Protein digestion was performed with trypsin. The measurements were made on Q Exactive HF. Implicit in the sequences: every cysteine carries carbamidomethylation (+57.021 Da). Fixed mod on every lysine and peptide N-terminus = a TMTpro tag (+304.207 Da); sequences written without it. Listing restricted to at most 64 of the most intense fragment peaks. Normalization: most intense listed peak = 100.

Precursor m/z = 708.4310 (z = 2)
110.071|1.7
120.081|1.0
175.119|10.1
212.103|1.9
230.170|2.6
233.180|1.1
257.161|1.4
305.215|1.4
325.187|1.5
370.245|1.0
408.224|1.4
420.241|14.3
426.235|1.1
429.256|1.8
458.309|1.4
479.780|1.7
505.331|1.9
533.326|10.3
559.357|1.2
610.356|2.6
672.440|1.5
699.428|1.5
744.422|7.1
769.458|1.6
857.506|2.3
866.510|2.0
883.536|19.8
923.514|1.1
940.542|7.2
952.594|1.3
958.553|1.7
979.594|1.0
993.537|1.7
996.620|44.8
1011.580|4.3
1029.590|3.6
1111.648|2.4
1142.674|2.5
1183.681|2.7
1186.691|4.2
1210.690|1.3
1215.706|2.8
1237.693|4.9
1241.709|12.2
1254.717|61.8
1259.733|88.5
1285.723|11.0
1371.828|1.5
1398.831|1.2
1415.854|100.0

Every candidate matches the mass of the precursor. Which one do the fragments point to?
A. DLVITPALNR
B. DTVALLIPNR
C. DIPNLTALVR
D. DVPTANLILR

Answer: C, DIPNLTALVR.

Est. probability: 0.99
Fragment annotation: 175.119 (y1+), 257.161 (y2-NH3+), 305.215 (intact tag), 325.187 (internal-IPN), 370.245 (y3-NH3+), 420.241 (b1+), 426.235 (internal-PNLT), 458.309 (y4+), 505.331 (a2+), 533.326 (b2+), 559.357 (y5+), 610.356 (internal-PNLTAL), 672.440 (y6+), 699.428 (precursor-H2O++), 744.422 (b4+), 769.458 (y7-NH3+), 857.506 (b5+), 866.510 (y8-NH3+), 883.536 (y8+), 940.542 (b6-H2O+), 958.553 (b6+), 979.594 (y9-NH3+), 996.620 (y9+), 1011.580 (b7-H2O+), 1029.590 (b7+), 1142.674 (b8+), 1415.854 (precursor+)